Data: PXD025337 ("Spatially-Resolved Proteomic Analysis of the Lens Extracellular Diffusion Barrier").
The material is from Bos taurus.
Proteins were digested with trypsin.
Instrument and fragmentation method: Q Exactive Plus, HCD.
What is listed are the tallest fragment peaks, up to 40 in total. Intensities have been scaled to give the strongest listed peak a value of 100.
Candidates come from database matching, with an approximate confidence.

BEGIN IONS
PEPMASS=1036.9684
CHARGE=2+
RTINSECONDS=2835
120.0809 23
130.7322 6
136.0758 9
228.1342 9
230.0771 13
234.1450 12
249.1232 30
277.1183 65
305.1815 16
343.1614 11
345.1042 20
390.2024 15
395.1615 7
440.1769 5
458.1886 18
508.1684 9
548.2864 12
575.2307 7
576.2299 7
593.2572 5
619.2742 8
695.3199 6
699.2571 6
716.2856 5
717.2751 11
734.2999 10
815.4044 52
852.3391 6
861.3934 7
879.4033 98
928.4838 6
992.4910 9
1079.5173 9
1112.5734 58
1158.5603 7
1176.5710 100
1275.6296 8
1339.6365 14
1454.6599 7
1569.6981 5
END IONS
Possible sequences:
- FELNDDYPSLPSM[+15.9949]GWASK [0.99]
Modified residues: oxidation on M13
Chemical formula: C93H133N21O31S
Theoretical neutral mass: 2071.9197 Da
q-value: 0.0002
Source protein: Beta-crystallin A2 (CRYBA2, P26444)
Location: 121-138
Organism: Bos taurus
Observed mass: 2071.922 Da
Matched peaks:
- y2, 234.1450
- y3, 305.1815
- y5, 548.2864
- y6, 695.3199
- y8, 879.4033
- y9, 992.4910
- y10, 1079.5173
- y11, 1176.5710
- y12, 1339.6365
- y13, 1454.6599
- y14, 1569.6981
- b2, 277.1183
- b3, 390.2024
- b5, 619.2742
- b6, 734.2999
- y8-64, 815.4044
- y8-18, 861.3934
- y9-64, 928.4838
- y11-64, 1112.5734
- y11-18, 1158.5603
- y12-64, 1275.6296
- b6-18, 716.2856
- b6-17, 717.2751
- a2, 249.1232
- int LN, 228.1342
- int ND, 230.0771
- int LND, 343.1614
- int NDD, 345.1042
- int LNDD, 458.1886
- int NDDY, 508.1684
- int PSM[+15.9949]GW, 575.2307
- imm. F, 120.0809
- imm. Y, 136.0758